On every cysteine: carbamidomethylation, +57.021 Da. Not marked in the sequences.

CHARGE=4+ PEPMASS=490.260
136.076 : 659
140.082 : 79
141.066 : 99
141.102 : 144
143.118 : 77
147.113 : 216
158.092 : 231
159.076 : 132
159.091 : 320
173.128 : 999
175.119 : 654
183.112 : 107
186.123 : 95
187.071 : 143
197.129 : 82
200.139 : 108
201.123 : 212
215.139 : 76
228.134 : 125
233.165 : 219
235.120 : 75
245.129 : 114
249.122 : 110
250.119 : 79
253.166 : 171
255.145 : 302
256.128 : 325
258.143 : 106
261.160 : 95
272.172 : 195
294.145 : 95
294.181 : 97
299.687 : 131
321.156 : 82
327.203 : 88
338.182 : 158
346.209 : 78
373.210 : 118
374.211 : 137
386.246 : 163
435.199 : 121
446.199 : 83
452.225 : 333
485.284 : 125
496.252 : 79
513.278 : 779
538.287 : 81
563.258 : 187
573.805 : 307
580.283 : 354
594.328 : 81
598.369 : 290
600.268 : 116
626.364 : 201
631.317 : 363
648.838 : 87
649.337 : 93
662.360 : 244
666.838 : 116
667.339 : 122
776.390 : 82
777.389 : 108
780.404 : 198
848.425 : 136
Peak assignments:
* 513.28 = b4
* 136.08 = imm Y
* 175.12 = y1
* 631.32 = y11++
* 573.81 = y10++
* 255.15 = y2-NH3
* 598.37 = a5
* 662.36 = y5
* 158.09 = y1-NH3
* 626.36 = b5
* 780.40 = y14++
* 272.17 = y2
* 253.17 = b2-NH3
* 187.07 = internal AD
* 848.43 = y7
* 159.08 = internal AD-CO
* 485.28 = a4
* 228.13 = internal NI
* 667.34 = y12++ isotope
* 666.84 = y12++
* 777.39 = y6
* 200.14 = internal NI-CO
* 649.34 = b12++ isotope
* 648.84 = b12++
* 538.29 = y9++
* 496.25 = b4-NH3
Call: IRENIADAARADLYNPR
Assignment confidence: 99%
Other candidates: none in contention
Molecular formula: C83H136N28O27; Monoisotopic mass: 1957.0130 Da; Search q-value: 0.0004

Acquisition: The digestion used trypsin. Acquired with HCD fragmentation.